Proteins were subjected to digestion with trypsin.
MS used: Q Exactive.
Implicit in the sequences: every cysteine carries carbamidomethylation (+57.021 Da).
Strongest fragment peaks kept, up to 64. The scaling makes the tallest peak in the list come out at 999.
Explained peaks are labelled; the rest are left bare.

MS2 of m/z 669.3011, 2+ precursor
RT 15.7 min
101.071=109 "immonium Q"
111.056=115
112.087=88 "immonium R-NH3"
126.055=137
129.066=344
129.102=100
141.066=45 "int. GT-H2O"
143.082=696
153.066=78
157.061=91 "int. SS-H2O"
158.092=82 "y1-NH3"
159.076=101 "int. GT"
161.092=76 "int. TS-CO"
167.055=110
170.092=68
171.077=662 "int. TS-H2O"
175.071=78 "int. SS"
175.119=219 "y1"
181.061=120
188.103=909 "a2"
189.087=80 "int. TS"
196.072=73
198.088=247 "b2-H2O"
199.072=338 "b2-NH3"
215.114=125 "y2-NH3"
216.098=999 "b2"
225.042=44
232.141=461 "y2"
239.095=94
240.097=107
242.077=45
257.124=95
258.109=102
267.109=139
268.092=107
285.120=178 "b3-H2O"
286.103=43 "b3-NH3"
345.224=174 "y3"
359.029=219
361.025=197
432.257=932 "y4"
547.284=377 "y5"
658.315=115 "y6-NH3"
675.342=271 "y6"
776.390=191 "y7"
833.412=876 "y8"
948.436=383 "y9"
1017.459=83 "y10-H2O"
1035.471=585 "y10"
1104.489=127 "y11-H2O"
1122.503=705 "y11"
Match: NTSSDGTQDSIGR, probability 99%
Chemical formula: C50H84N18O25
Monoisotopic mass: 1336.5855 Da
Precursor mass error: +1.6 ppm
Cleavages seen: 11 of 12
Stretches of unproven order: N1-T2